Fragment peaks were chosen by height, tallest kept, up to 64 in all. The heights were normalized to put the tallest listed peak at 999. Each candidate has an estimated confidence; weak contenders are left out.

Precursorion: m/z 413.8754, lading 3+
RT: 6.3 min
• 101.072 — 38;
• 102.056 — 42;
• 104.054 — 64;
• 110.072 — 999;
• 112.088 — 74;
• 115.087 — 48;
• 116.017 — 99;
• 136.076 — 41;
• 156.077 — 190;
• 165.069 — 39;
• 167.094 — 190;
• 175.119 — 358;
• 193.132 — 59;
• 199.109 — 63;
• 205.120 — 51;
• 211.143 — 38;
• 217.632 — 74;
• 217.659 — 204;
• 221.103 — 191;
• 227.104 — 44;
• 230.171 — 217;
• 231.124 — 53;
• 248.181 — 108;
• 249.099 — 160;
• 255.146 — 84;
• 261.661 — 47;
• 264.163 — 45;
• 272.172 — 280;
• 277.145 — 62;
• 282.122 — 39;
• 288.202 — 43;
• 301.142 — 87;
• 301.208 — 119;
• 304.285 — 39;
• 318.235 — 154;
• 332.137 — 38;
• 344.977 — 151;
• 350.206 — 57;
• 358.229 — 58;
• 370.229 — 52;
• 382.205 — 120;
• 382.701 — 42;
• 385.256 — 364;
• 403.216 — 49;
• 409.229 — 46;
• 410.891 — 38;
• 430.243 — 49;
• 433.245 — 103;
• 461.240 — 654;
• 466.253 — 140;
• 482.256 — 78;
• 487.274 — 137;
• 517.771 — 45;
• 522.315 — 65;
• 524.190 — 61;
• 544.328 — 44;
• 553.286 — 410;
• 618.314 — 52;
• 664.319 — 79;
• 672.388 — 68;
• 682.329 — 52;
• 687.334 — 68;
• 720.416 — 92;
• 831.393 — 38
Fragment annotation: imm H 110.07; b(2) 461.24; y(5) 553.29; y(1) 175.12; y(2) 272.17; whole tag 230.17; y(4) 466.25; b(1) 301.21; a(2) 433.25; y(2)-NH3 255.15; y(6)-H2O 664.32; imm R-NH3 112.09; b(4) 687.33; PE-CO internal 199.11; y(5)^2 277.15; y(6) 682.33; y(3)^2 205.12; y(3) 409.23; PE internal 227.10; imm E 102.06; SGH internal 282.12; b(6) 831.39
Putative peptide: [TMT6plex]-AC[Carbamidomethyl]PESGHPR [0.99]
Theoretical neutral mass: 1238.6029 Da
Precursor error: +1.2 ppm
Backbone bonds with an ion: 8 of 8
Precursor neutral mass: 1238.604 Da
Residues the ladder does not order: none

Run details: Species of origin: Rattus norvegicus. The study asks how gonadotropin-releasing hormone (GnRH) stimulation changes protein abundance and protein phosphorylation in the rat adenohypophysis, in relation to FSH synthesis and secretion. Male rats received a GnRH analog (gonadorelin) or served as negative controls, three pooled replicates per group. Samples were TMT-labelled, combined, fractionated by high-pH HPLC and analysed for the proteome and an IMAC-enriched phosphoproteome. Sample conditions: material: adenohypophysis; multiplexed conditions: negative control and GnRH (gonadorelin) treated. The proteins underwent trypsin digestion. Spectra from Q Exactive HF, fragmentation method HCD.